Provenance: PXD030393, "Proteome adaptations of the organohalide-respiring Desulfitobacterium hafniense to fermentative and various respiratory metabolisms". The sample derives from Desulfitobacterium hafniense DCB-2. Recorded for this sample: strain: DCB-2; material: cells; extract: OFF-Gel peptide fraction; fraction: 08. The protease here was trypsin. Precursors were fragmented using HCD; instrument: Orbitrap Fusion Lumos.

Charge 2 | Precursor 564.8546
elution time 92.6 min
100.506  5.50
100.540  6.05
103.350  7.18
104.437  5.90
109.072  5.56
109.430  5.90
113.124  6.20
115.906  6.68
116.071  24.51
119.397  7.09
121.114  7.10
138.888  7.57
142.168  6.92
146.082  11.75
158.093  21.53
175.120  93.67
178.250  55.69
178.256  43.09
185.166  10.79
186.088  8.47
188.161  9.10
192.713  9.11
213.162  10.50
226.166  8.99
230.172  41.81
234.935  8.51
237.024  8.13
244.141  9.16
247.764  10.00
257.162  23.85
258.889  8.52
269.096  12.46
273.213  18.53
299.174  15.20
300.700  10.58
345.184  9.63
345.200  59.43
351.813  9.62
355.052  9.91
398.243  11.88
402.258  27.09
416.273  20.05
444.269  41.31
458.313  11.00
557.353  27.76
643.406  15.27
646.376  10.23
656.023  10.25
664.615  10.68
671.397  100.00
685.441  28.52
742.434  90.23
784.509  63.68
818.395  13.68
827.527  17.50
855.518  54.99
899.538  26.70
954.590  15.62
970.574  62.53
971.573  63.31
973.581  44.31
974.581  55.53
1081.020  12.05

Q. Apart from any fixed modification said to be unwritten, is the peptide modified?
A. Yes, this peptide has a TMT 6/10/11-plex tag on the N-terminus.

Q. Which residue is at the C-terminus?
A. R, arginine.

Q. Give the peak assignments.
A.
y1-17: 158.093
y1: 175.120
internal VL-28: 185.166
internal NA: 186.088
internal VL: 213.162
whole tag: 230.172
y2-17: 257.162
internal LNA: 299.174
b1: 345.200
internal VLNA: 398.243
a2: 416.273
b2: 444.269
y4: 458.313
b3: 557.353
a4: 643.406
b4: 671.397
y6: 685.441
b5: 742.434
y7: 784.509
a6: 827.527
b6: 855.518
b7: 954.590

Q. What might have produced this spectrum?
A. [+229.1629]-DVLNALVR, probability 0.99

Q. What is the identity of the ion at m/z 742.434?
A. m/z 742.434 is due to b5, that is, the first 5 residues (DVLNA), charge 1+.

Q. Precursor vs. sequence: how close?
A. The m/z should be 564.8506 in theory, so the error is +7.2 ppm.

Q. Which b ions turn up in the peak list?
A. b1, b2, b3, b4, b5, b6 and b7.

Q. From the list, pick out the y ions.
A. y1, y4, y6 and y7.